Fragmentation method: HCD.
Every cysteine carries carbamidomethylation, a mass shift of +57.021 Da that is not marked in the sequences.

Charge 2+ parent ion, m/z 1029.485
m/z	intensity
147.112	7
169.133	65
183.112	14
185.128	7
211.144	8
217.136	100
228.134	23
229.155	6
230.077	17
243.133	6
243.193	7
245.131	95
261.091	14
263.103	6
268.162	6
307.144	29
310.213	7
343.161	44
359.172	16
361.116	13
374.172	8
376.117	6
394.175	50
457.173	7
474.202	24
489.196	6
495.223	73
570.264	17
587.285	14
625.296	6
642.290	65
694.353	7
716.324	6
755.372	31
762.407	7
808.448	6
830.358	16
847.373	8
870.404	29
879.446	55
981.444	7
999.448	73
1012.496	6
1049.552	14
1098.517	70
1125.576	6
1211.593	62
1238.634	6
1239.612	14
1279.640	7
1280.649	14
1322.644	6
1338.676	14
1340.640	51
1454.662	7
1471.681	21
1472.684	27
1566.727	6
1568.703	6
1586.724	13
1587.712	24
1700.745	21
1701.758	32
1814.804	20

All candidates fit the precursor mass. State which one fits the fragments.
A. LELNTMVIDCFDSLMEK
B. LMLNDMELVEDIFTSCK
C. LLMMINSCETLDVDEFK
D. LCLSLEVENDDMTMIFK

B.

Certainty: firm
Marked peaks: 147.112: y1; 307.144: y2; 394.175: y3; 495.223: y4; 642.290: y5; 755.372: y6; 870.404: y7; 999.448: y8; 1098.517: y9; 1211.593: y10; 1340.640: y11; 1471.681: y12; 1586.724: y13; 1700.745: y14; 245.131: b2; 587.285: b5; 847.373: b7; 981.444: y8-H2O; 1322.644: y11-H2O; 1454.662: y12-NH3; 1568.703: y13-H2O; 570.264: b5-NH3; 217.136: a2; 228.134: int LN; 230.077: int ND; 243.133: int EL; 261.091: int ME; 343.161: int LND; 359.172: int MLN; 361.116: int NDM; 374.172: int MEL; 376.117: int DME; 474.202: int MLND; 1472.684: y12 13C; 1701.758: y14 13C